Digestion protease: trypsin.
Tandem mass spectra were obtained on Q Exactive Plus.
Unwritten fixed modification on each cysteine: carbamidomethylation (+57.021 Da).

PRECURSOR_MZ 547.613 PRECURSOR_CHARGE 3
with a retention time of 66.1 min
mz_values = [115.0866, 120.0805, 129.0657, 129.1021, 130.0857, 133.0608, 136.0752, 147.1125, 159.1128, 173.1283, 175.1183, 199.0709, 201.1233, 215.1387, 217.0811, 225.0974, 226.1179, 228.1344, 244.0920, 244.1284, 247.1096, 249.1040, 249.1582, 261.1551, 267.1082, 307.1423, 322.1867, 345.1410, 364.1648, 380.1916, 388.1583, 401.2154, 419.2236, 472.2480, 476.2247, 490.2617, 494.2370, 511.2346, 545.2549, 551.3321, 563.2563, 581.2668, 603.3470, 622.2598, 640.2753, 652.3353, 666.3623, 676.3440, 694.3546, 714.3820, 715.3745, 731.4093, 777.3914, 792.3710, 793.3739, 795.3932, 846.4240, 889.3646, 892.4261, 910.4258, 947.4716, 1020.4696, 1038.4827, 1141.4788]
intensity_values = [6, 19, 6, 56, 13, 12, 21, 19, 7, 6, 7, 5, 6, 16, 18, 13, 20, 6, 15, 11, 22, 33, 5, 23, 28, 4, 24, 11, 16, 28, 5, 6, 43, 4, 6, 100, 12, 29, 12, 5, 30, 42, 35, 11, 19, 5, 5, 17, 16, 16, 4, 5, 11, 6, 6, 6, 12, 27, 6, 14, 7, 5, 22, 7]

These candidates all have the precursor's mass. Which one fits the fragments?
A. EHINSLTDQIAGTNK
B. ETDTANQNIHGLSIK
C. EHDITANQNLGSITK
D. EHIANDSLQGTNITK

A, namely EHINSLTDQIAGTNK.

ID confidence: firm, 99%
Peak identities: internal AG (129.07), y1-18 (129.10), y1-17 (130.09), y1 (147.11), internal SL-28 (173.13), internal TD-18 (199.07), internal SL (201.12), internal LT (215.14), internal TD (217.08), internal IN (228.13), internal DQ (244.09), y2-17 (244.13), y2 (261.16), b2 (267.11), internal TDQ (345.14), b3 (380.19), y4-18 (401.22), y4 (419.22), y5-18 (472.25), b4-18 (476.22), y5 (490.26), b4 (494.24), b9-17^2 (511.23), b5-18 (563.26), b5 (581.27), y6 (603.35), b6-18 (676.34), b6 (694.35), y7-17 (714.38), y7 (731.41), b7-18 (777.39), b7 (795.39), y8 (846.42), b8 (910.43), y9 (947.47), b9-18 (1020.47), b9 (1038.48)
Probably mixed in: IYSHSGEDIEFGCK (3+), giving y2 (307.14), y3 (364.16), y5 (640.28), b8 (889.36), y10 (1141.48)